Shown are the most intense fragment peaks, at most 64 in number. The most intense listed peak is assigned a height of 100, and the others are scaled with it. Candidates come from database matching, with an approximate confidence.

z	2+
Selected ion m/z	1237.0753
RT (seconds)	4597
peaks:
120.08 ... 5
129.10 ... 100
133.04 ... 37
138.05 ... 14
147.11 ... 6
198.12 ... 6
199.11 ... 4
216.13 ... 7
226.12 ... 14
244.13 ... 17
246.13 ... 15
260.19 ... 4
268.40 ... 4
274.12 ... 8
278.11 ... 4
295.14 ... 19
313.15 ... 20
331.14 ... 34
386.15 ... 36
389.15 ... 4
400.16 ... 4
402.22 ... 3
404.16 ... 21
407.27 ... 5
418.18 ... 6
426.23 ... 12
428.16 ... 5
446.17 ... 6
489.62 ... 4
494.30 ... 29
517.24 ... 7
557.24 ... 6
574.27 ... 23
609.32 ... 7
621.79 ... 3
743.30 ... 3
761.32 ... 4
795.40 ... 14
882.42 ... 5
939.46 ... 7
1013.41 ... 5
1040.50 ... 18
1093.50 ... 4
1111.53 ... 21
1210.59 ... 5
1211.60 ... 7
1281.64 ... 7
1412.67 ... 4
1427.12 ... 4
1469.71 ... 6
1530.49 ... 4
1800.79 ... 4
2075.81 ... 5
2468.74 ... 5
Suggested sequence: (cam)-VSC(cam)LGVTDDGMAVATGSWDSFLK, 70%
Measured neutral mass: 2472.136 Da
Peaks accounted for: 147.11 is y1; 260.19 is y2; 407.27 is y3; 494.30 is y4; 609.32 is y5; 795.40 is y6; 939.46 is y8; 1040.50 is y9; 1111.53 is y10; 1210.59 is y11; 1281.64 is y12; 1412.67 is y13; 1469.71 is y14; 1800.79 is y17; 244.13 is b2; 404.16 is b3; 517.24 is b4; 574.27 is b5; 226.12 is b2-H2O; 386.15 is b3-H2O; 129.10 is a1; 216.13 is a2; 246.13 is internal-C(cam)L-CO; 274.12 is internal-C(cam)L; 331.14 is internal-C(cam)LG; 389.15 is internal-SWD; 418.18 is internal-SC(cam)LG; 446.17 is internal-GSWD; 120.08 is imm(F); 133.04 is imm(C(cam)); 1211.60 is y11 iso1

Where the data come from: Organism(s): Mus musculus. The study asks which hippocampal proteins change during kainate-induced epileptogenesis in mice, and how two putative antiepileptogenic drugs (PSD95BP and the iNOS inhibitor 1400W) modify these changes. Mice received kainic acid or water (control), then PSD95BP, 1400W or vehicle, with n=4 per group. Hippocampi were collected 7 days after status epilepticus for label-free proteomics. The sample: strain: C57BL/6J; material: hippocampus; time: 7 days after status epilepticus induction. Proteolysis was carried out with trypsin. For these measurements the instrument was Q Exactive.